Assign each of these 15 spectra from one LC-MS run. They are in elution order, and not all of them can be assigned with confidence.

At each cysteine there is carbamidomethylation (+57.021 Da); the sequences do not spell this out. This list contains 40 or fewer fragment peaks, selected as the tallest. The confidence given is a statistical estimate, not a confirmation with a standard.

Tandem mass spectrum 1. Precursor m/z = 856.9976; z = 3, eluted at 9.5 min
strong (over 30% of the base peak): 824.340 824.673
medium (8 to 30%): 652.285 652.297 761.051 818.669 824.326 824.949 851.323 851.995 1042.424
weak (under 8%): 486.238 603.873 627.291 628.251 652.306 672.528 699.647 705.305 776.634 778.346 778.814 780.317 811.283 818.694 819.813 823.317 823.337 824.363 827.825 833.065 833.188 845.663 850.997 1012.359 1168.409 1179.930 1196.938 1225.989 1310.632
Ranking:
1. NEEDEGHSNSS[+79.9663]PRHSEAAT[+79.9663]AQR (prob. 30%)
2. NEEDEGHSNSS[+79.9663]PRHS[+79.9663]EAATAQR (prob. 15%)
3. NEEDEGHSNS[+79.9663]SPRHSEAAT[+79.9663]AQR (prob. 5%)
Explained peaks (best match):
mz,ion
824.673,precursor-H3PO4+++ isotope
824.340,precursor-H3PO4+++
851.323,precursor-NH3+++
652.297,y11++
1168.409,b11-H3PO4
850.997,precursor-H2O+++
819.813,b14-H2O++
827.825,y14-NH3++
811.283,b7
823.337,b15-H3PO4++
1012.359,b9

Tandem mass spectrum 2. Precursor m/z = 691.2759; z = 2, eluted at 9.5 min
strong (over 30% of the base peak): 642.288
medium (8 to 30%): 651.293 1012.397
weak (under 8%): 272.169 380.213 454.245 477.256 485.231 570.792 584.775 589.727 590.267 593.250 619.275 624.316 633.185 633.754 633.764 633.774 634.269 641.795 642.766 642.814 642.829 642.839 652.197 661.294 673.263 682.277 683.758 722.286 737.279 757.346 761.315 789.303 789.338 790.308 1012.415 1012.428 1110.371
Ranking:
1. DSGREDEPGS[+79.9663]PR (prob. 90%)
Molecular formula: C50H81N18O26P | Monoisotopic mass: 1380.5307 Da | Mass error: +4.7 ppm | Species: Homo sapiens
Explained peaks:
mz,ion
642.288,precursor-H3PO4++
1012.397,b10-H3PO4
593.250,y5
272.169,y2
722.286,y6
634.269,y11++ isotope
682.277,precursor-H2O++
633.764,y11++
624.316,y6-H3PO4
584.775,y11-H3PO4++
1110.371,b10
789.303,b7

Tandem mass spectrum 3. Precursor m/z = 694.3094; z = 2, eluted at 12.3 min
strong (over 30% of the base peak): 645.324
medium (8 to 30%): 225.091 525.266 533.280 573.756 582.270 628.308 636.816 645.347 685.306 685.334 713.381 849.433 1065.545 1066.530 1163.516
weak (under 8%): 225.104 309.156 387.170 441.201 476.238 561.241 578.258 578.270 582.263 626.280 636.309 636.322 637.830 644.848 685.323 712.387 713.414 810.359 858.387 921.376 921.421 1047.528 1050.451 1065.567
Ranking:
1. HSPQQPSNGS[+79.9663]LR (prob. 30%)
2. HSPQQPS[+79.9663]NGSLR (prob. 25%)
Explained peaks (best match):
mz,ion
645.324,precursor-H3PO4++
685.306,precursor-H2O++
1065.545,y10-H3PO4
1163.516,y10
533.280,y10-H3PO4++
573.756,y10-NH3++
712.387,y7-H3PO4
810.359,y7
578.270,b5
921.376,y8-NH3
561.241,b5-NH3
582.263,y10++
858.387,b8-H2O

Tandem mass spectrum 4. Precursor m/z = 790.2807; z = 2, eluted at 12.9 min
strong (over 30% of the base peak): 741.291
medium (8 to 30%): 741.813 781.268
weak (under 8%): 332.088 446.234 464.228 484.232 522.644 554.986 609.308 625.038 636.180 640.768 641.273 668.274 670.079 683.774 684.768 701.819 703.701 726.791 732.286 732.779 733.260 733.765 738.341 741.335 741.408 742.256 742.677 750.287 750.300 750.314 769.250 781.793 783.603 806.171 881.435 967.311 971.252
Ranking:
1. DS[+79.9663]Y[+79.9663]SSRDYPSSR (prob. 30%)
2. DS[+79.9663]YS[+79.9663]SRDYPSSR (prob. 30%)
3. DSY[+79.9663]S[+79.9663]SRDYPSSR (prob. 20%)
4. DSY[+79.9663]SS[+79.9663]RDYPSSR (prob. 5%)
Explained peaks (best match):
mz,ion
741.291,precursor-H3PO4++
781.268,precursor-H2O++
484.232,y8++
971.252,b7
446.234,y4
609.308,y5
683.774,y11-H3PO4++

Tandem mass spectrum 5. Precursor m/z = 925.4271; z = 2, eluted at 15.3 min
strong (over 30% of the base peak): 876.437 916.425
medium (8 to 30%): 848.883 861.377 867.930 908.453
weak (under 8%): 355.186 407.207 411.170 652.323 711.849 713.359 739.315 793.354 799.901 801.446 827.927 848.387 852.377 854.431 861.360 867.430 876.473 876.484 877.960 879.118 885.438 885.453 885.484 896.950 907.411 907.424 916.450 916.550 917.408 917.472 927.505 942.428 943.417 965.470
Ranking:
1. PGPTPSGTNVGSSGRS[+79.9663]PSK (prob. 45%)
2. PGPTPSGTNVGSSGRSPS[+79.9663]K (prob. 20%)
3. PGPTPSGTNVGSS[+79.9663]GRSPSK (prob. 15%)
4. PGPTPSGTNVGS[+79.9663]SGRSPSK (prob. 10%)
Species: Homo sapiens
Explained peaks (best match):
mz,ion
876.437,precursor-H3PO4++
916.425,precursor-H2O++
908.453,b10
848.883,y17++ isotope
965.470,b11
848.387,y17++
827.927,y18-H3PO4++
852.377,b18++

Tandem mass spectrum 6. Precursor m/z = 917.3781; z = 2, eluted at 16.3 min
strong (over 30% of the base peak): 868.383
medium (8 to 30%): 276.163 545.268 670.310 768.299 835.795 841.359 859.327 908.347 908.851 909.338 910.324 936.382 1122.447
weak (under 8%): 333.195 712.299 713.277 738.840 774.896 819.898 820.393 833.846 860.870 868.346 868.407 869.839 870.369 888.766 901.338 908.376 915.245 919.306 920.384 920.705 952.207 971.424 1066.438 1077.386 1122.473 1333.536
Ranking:
1. VCRNS[+79.9663]APASVS[+79.9663]PDGTR (prob. 85%)
Molecular formula: C66H114N24O31P2S | Monoisotopic mass: 1832.7278 Da | Mass error: +7.6 ppm | Species: Homo sapiens
Explained peaks:
mz,ion
868.383,precursor-H3PO4++
908.851,precursor-NH3++
670.310,b6-H3PO4
545.268,y5
768.299,b6
276.163,y2
859.327,y15-NH3++
936.382,b8
1122.473,b10
738.840,y14-H3PO4++
908.376,precursor-H2O++
1066.438,y10

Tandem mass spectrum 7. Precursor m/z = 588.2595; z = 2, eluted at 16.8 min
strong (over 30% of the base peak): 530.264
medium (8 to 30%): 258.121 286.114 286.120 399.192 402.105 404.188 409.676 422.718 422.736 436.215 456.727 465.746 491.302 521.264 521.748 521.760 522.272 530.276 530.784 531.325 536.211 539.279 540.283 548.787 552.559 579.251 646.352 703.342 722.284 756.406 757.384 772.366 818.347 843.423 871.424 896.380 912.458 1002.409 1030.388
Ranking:
1. FSS[+79.9663]QDDRLK (prob. 80%)
2. FS[+79.9663]SQDDRLK (prob. 15%)
Species: Homo sapiens
Explained peaks (best match):
mz,ion
843.423,y7-H3PO4
646.352,y5
579.251,precursor-H2O++
531.325,y4
539.279,precursor-H3PO4++
409.676,b7-H3PO4++
402.105,b3
818.347,b7-H3PO4
756.406,y6-H2O
757.384,y6-NH3

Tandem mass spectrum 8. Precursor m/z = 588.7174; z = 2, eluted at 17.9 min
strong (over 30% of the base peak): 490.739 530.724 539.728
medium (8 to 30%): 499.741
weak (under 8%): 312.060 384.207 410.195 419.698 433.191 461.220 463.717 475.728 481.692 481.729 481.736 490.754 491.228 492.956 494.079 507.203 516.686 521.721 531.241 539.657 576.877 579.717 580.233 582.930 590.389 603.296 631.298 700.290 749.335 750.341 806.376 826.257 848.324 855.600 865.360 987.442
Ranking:
1. GSS[+79.9663]FRY[+79.9663]SGR (prob. 55%)
2. GSS[+79.9663]FRYS[+79.9663]GR (prob. 15%)
Explained peaks (best match):
mz,ion
539.728,precursor-H3PO4++
516.686,y7++
865.360,y6
433.191,y6++
700.290,y5-H2O
579.717,precursor-H2O++
312.060,b3

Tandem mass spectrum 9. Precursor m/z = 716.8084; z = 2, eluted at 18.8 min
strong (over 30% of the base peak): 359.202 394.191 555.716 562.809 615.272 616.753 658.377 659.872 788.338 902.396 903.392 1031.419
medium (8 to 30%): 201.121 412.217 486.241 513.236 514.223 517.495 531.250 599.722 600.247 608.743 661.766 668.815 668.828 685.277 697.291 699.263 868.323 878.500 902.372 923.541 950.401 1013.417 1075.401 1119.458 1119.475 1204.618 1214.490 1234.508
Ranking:
1. SLNSENSY[+79.9663]VSPR (prob. 75%)
2. SLNSENS[+79.9663]YVSPR (prob. 10%)
Species: Homo sapiens
Explained peaks (best match):
mz,ion
616.753,y10++
788.338,y6
359.202,y3
1031.419,y8
902.372,y7
531.250,b5
513.236,b5-H2O
201.121,b2
1013.417,y8-H2O
514.223,b5-NH3
1214.490,y10-H2O

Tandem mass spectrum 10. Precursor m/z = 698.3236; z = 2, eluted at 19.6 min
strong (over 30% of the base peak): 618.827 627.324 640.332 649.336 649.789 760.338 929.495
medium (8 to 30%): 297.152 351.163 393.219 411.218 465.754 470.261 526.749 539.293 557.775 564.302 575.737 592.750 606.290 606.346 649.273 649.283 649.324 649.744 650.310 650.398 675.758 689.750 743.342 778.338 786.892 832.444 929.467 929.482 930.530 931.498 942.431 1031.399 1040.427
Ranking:
1. TS[+79.9663]PTPPESATTVK (prob. 80%)
2. T[+79.9663]SPTPPESATTVK (prob. 10%)
Species: Homo sapiens
Explained peaks (best match):
mz,ion
929.495,y9
649.336,precursor-H3PO4++
564.302,y11++
1031.399,b10-H2O
606.346,y6
832.444,y8

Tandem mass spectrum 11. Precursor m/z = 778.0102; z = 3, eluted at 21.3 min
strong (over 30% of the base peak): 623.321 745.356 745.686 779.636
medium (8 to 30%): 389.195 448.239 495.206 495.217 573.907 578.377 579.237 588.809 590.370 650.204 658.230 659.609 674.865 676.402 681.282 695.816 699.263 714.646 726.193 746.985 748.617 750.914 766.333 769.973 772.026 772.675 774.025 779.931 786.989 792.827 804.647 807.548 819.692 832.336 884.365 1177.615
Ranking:
1. GHLSRPEAQSLS[+79.9663]PY[+79.9663]TTSANR (prob. 35%)
2. GHLSRPEAQSLS[+79.9663]PYTTS[+79.9663]ANR (prob. 10%)
Explained peaks (best match):
mz,ion
745.686,precursor-H3PO4+++ isotope
745.356,precursor-H3PO4+++
623.321,b12-H3PO4++
495.206,y8++
588.809,b11++
884.365,b15-NH3++

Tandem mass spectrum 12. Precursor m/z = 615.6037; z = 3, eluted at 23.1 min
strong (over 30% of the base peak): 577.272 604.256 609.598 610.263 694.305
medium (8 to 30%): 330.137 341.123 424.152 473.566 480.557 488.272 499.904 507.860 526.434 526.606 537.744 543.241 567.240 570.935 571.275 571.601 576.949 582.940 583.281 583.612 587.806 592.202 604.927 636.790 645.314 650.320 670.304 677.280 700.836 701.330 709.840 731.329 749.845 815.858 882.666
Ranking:
1. QSNQDAQDIERAS[+79.9663]FR (prob. 60%)
Explained peaks:
mz,ion
609.598,precursor-H2O+++
694.305,y11++
636.790,y10++
582.940,precursor-H3PO4+++
587.806,y10-H3PO4++
330.137,b3
670.304,b12-NH3++
645.314,y11-H3PO4++

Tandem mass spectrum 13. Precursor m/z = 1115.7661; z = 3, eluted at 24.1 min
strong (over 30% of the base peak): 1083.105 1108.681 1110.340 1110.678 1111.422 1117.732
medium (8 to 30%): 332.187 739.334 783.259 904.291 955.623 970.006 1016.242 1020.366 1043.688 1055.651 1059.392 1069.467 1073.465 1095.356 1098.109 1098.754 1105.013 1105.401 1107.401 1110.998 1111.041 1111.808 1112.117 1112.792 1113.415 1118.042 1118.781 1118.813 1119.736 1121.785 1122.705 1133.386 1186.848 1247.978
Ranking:
1. AEEPPSQLDQDTQVQDM[+15.9949]DEGS[+79.9663]DDEEEGQK (prob. 60%)
Explained peaks:
mz,ion
1083.105,precursor-H3PO4+++
904.291,y15++
332.187,y3
1059.392,y18-H2O++
739.334,b7

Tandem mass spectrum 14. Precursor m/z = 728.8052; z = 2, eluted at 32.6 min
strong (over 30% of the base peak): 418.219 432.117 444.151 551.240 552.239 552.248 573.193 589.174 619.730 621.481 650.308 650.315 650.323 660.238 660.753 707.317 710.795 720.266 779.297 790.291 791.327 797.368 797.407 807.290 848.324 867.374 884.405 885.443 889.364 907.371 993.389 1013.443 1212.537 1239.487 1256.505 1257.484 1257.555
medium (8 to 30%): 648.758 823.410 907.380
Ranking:
1. SLY[+79.9663]ESFVSSSDR (prob. 99%)
Molecular formula: C59H90N15O26P | Monoisotopic mass: 1455.5919 Da | Mass error: +2.7 ppm | Species: Homo sapiens
Explained peaks:
mz,ion
884.405,y8
619.730,y10-H2O++
797.368,y7
1013.443,y9
779.297,a6
444.151,b3
650.308,y6
867.374,y8-NH3
551.240,y5
573.193,b4
807.290,b6
993.389,b8

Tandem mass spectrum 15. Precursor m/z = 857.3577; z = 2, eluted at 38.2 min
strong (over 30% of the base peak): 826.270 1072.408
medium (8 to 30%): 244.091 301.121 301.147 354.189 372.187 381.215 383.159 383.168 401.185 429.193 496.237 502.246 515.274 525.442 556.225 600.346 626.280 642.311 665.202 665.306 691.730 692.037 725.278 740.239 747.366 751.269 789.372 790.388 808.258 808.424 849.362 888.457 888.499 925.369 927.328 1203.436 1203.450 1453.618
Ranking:
1. NEGVIEFVSY[+79.9663]SDM[+15.9949]K (prob. 85%)
Molecular formula: C71H109N16O29PS | Monoisotopic mass: 1712.7005 Da | Mass error: +0.2 ppm | Species: Homo sapiens
Explained peaks:
mz,ion
826.270,y6
1072.408,y8
888.457,b8
244.091,b2
496.237,b5-NH3
1453.618,y12-NH3
789.372,b7
808.258,y6-H2O
642.311,b6
383.159,b4-NH3

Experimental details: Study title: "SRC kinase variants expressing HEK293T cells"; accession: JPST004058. Species: Homo sapiens. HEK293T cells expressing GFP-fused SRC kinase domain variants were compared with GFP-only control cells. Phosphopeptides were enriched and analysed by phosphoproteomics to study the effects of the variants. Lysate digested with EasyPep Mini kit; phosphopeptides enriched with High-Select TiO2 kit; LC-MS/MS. Experimental condition: strain: HEK293T; material: cell lysate; extract: TiO2 phosphopeptide enrichment. Digestion enzyme: trypsin.